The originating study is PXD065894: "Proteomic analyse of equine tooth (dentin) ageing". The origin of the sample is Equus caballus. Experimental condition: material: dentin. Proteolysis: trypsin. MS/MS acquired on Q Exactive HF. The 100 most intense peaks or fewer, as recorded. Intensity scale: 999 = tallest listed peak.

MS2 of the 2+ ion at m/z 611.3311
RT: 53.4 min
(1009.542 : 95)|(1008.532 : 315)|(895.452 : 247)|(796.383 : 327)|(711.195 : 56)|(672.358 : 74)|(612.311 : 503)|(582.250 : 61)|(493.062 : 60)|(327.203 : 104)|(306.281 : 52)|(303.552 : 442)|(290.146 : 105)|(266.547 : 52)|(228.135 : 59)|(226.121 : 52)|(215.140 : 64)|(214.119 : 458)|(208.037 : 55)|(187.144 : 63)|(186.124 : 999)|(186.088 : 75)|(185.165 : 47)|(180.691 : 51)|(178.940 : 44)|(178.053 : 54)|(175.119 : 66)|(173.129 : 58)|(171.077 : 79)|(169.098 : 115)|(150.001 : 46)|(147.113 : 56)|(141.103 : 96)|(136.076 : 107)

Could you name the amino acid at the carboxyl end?
Aspartate (D)

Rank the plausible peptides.
NVLVTLYERD
Posterior probability: 99%
Could also be: none

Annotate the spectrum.
186.12 -> a2, 214.12 -> b2, 796.38 -> y6, 1008.53 -> y8, 895.45 -> y7, 136.08 -> Y immonium, 290.15 -> y2, 327.20 -> b3, 1009.54 -> y8 iso1, 215.14 -> TL internal, 187.14 -> TL-CO internal, 582.25 -> y4

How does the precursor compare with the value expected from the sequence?
The theoretical m/z is 611.3273, which gives an error of +6.2 ppm.